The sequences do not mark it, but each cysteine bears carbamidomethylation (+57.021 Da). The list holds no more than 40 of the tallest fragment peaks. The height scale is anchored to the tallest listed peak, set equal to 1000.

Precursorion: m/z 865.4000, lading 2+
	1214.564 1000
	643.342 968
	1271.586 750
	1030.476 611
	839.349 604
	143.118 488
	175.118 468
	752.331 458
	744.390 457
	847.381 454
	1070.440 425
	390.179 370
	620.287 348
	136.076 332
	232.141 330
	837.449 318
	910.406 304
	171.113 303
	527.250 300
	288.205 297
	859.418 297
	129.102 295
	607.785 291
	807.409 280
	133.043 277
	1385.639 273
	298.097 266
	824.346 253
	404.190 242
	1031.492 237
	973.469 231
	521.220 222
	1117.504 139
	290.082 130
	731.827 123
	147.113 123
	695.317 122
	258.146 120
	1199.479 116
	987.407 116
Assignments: {"y1 +R": 175.118, "y2 +L": 288.205, "y5 +PEE": 643.342, "y6 +T": 744.390, "y7 +D": 859.418, "y8 +N": 973.469, "y9 +G": 1030.476, "y10 +S": 1117.504, "y11 +P": 1214.564, "y11++": 607.785, "y12 +G": 1271.586, "y13 +N": 1385.639, "b2 +AV": 171.113, "b3 +S": 258.146, "b12-NH3": 1070.440, "a2": 143.118}
Peptide: AVSSNGPSGNDTPEELR [very strong]
Mods: none | Calculated mass: 1728.7915 Da | Explained intensity: 52% | Protein: Helicase-like transcription factor (HLTF, Q14527) | Position in protein: 725-741 | Organism: Homo sapiens | Measured neutral mass: 1728.785 Da

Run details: Species: Homo sapiens. The study asks which proteins and pathways depend on ARID1A status in ovarian clear cell carcinoma cell lines. ARID1A wild-type OVCA429 cells with or without CRISPR knockout of ARID1A, and ARID1A-mutant OVISE cells with or without doxycycline-induced wild-type ARID1A expression, were compared by label-free proteomics in biological triplicates. Sample conditions: strain: OVISE; material: cultured cells; genotype: ARID1A mutant with tet-inducible wild-type ARID1A; treatment: vehicle (DMSO); time: 96 h; medium: RPMI 1640 with 10% fetal calf serum. Method used for fragmentation: HCD.